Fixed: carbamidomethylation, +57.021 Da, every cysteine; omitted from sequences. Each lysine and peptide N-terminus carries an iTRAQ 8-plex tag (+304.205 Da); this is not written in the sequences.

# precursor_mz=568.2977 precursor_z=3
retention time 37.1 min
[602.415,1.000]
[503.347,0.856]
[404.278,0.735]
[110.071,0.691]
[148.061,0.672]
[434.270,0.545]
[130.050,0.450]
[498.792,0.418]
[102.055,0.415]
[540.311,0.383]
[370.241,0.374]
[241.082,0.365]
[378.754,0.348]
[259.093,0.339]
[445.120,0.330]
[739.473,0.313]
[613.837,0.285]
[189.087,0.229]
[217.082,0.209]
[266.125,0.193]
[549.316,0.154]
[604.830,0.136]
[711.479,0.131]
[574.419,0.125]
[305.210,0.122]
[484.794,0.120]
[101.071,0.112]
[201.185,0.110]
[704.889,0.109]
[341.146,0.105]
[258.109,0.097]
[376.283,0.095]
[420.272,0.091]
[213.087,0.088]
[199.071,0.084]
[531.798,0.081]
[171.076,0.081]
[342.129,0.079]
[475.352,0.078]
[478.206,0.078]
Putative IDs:
1. VVVHQETEISEE (prob. 99%)
Modifications: only the fixed ones
Elemental formula: C66[13C]7H119N18[15N]O27
Calculated monoisotopic mass: 1701.8728 Da
Error: -0.9 ppm
Explained intensity: 83%
Bond coverage: 9 of 11
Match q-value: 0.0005
Residues the ladder does not order: I9-E11
Annotation: 602.42 b3 | 503.35 b2 | 404.28 b1 | 110.07 imm H | 148.06 y1 | 434.27 b5 2+ | 130.05 y1-H2O | 498.79 b6 2+ | 102.06 imm E | 540.31 b7-H2O 2+ | 370.24 b4 2+ | 259.09 y2-H2O | 739.47 b4 | 613.84 b8 2+ | 189.09 internal SE-CO | 217.08 internal SE | 266.13 internal HQ | 549.32 b7 2+ | 604.83 b8-H2O 2+ | 711.48 a4 | 574.42 a3 | 305.21 cleaved tag | 101.07 imm Q | 704.89 b10-H2O 2+ | 258.11 internal QE | 376.28 a1 | 199.07 internal SE-H2O | 475.35 a2

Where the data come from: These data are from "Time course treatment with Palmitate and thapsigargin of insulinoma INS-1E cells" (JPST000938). Material from Rattus rattus was analysed. The sample: material: INS-1E insulinoma cells; strain: INS-1E. Cleavage enzyme: trypsin. Fragmentation was carried out by HCD, with LTQ Orbitrap Velos as the instrument.